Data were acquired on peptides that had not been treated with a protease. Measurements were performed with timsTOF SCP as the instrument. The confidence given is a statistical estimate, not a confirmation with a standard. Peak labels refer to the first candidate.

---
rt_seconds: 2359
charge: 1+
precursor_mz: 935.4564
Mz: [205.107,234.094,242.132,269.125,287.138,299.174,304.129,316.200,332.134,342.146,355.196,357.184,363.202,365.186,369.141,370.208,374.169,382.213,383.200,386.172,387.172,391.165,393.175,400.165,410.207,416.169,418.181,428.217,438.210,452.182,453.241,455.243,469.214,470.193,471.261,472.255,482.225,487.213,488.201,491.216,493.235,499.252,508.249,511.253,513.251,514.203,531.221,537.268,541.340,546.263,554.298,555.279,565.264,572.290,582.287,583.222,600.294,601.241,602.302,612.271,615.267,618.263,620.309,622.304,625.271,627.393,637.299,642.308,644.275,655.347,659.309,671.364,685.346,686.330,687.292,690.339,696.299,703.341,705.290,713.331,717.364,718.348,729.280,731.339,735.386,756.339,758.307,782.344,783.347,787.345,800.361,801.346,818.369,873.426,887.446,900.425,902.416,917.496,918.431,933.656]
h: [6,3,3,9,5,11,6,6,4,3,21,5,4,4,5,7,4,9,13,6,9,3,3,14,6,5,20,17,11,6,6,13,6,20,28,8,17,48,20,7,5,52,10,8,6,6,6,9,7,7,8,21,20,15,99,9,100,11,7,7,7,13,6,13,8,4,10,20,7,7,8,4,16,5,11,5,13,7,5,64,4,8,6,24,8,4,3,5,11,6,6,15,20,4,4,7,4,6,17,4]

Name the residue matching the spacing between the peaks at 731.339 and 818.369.
Taking the difference yields 87.030, in agreement with serine (S), residue mass 87.032.

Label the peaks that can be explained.
269.13 [internal-NAT-H2O], 287.14 [internal-NAT], 299.17 [internal-INA], 304.13 [internal-ATM], 357.18 [internal-EIN], 391.17 [internal-ATMS], 410.21 [b4-H2O], 418.18 [internal-NATM], 428.22 [b4], 471.26 [a5], 482.23 [b5-NH3], 499.25 [b5], 508.25 [y5], 582.29 [b6-H2O], 600.29 [b6], 622.30 [y6], 703.34 [a7], 713.33 [b7-H2O], 717.36 [y7-H2O], 718.35 [y7-NH3], 731.34 [b7], 735.39 [y7], 800.36 [b8-H2O], 801.35 [b8-NH3], 818.37 [b8], 918.43 [precursor-NH3]

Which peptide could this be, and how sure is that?
1) AEINATMSV, firm

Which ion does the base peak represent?
You are looking at b6 at m/z 600.294, which corresponds to the first 6 residues (AEINAT), charge 1+.